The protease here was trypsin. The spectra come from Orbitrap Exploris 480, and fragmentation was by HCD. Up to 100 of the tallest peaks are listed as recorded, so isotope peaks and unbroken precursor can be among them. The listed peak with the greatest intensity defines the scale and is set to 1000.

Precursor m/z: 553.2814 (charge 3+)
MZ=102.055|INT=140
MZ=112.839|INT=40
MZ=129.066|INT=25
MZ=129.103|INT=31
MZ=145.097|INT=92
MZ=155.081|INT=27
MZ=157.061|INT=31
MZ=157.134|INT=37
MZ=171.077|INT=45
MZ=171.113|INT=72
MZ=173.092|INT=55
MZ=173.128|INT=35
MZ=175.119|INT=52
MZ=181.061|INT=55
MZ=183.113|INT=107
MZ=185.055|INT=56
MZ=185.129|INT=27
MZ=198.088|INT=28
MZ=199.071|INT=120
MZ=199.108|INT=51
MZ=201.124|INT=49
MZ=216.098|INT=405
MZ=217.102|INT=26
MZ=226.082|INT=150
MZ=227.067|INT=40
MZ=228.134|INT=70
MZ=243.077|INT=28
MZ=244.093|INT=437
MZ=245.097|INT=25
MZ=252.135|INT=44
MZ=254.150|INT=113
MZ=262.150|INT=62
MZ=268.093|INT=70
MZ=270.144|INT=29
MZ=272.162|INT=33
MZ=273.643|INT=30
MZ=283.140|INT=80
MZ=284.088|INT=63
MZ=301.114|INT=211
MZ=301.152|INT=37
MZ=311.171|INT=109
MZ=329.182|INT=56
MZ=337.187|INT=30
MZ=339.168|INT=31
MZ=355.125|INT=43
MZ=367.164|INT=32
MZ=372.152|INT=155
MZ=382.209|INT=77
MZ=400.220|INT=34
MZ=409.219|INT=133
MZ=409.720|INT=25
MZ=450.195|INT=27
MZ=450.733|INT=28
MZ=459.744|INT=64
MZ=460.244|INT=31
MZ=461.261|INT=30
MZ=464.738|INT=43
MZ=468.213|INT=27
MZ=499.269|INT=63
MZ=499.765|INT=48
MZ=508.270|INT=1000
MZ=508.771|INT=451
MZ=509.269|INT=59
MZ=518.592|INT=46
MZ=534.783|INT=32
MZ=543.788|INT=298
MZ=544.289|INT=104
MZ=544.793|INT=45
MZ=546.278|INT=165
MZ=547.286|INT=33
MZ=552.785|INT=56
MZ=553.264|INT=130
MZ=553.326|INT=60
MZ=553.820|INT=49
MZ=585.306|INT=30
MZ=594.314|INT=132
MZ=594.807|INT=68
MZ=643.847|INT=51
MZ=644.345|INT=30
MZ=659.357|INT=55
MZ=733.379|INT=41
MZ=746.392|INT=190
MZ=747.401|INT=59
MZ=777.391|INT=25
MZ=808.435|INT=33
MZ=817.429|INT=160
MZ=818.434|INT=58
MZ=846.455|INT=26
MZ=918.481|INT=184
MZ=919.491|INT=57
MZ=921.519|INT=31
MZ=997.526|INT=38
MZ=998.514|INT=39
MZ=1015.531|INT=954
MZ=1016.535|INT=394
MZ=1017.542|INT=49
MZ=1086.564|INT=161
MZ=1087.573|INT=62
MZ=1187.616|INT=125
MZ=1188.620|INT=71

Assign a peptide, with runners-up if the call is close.
NEGAVTAPTASLHFSR
Probability: 99%

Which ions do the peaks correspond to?
102.055 = immonium E; 129.066 = internal GA; 145.097 = internal TA-CO; 155.081 = internal TA-H2O; 171.113 = internal AV; 173.092 = internal TA; 173.128 = internal VT-CO; 175.119 = y1+; 183.113 = internal VT-H2O; 199.108 = internal PT; 201.124 = internal VT; 216.098 = a2+; 217.102 = a2+ isotope; 226.082 = b2-H2O+; 227.067 = b2-NH3+; 228.134 = internal GAV; 244.093 = b2+; 245.097 = b2+ isotope; 252.135 = internal TAP-H2O; 254.150 = internal AVT-H2O; 262.150 = y2+; 270.144 = internal TAP; 272.162 = internal AVT; 273.643 = y4++; 284.088 = b3-NH3+; 301.114 = b3+; 329.182 = internal GAVT; 355.125 = b4-NH3+; 372.152 = b4+; 409.219 = y3+; 450.733 = y8-H2O++; 459.744 = y8++; 460.244 = y8++ isotope; 499.269 = y9-H2O++; 508.270 = y9++; 508.771 = y9++ isotope; 509.269 = y9++ 2nd isotope; 534.783 = y10-H2O++; 543.788 = y10++; 544.289 = y10++ isotope; 544.793 = y10++ 2nd isotope; 546.278 = y4+; 547.286 = y4+ isotope; 585.306 = y11-H2O++; 594.314 = y11++; 643.847 = y12++; 644.345 = y12++ isotope; 659.357 = y5+; 746.392 = y6+; 747.401 = y6+ isotope; 817.429 = y7+; 818.434 = y7+ isotope; 918.481 = y8+; 919.491 = y8+ isotope; 997.526 = y9-H2O+; 998.514 = y9-NH3+; 1015.531 = y9+; 1016.535 = y9+ isotope; 1017.542 = y9+ 2nd isotope; 1086.564 = y10+; 1087.573 = y10+ isotope; 1187.616 = y11+; 1188.620 = y11+ isotope

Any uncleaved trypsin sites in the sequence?
No missed sites.

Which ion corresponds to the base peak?
m/z 508.270: y9++, the last 9 residues (PTASLHFSR), charge 2+.

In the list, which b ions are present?
b2, b3 and b4.